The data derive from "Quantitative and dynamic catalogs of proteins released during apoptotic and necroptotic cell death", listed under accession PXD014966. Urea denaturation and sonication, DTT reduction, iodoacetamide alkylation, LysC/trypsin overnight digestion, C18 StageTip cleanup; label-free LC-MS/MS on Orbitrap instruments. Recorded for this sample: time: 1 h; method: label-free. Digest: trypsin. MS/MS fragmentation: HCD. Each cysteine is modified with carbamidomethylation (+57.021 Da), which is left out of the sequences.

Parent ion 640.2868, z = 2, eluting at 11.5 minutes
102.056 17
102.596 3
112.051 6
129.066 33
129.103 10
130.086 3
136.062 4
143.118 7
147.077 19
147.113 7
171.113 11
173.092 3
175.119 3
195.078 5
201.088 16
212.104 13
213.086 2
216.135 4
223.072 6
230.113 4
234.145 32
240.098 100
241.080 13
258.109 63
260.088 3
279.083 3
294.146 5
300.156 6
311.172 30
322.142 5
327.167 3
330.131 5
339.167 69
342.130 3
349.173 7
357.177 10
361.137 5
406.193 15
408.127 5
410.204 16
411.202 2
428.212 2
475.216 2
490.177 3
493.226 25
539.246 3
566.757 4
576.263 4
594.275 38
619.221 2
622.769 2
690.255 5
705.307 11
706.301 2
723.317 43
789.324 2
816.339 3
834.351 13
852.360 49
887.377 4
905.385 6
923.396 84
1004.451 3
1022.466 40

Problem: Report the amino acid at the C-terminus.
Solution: It is lysine (K).

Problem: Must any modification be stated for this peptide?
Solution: Negative.

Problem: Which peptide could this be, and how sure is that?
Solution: {"EQVAEETSGDSK": "99%"}

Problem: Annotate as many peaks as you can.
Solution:
a1 102.056
y1-18 129.103
y1-17 130.086
VA-28 internal 143.118
y1 147.113
VA internal 171.113
AE-28 internal 173.092
AE internal 201.088
y2-18 216.135
a2 230.113
y2 234.145
b2-18 240.098
b2-17 241.080
b2 258.109
SGD internal 260.088
VAE internal 300.156
AEE internal 330.131
b3-18 339.167
y3 349.173
b3 357.177
TSGD internal 361.137
y4 406.193
b4-18 410.204
b4 428.212
y5-18 475.216
y5 493.226
b5-18 539.246
y11-18^2+ 566.757
y6-18 576.263
y6 594.275
y7-18 705.307
y7 723.317
y8-18 834.351
y8 852.360
y9-18 905.385
y9 923.396
y10-18 1004.451
y10 1022.466

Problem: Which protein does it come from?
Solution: Replication factor C subunit 1 (RFC1, P35251), residues 557 to 568.

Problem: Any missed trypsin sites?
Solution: Zero missed sites.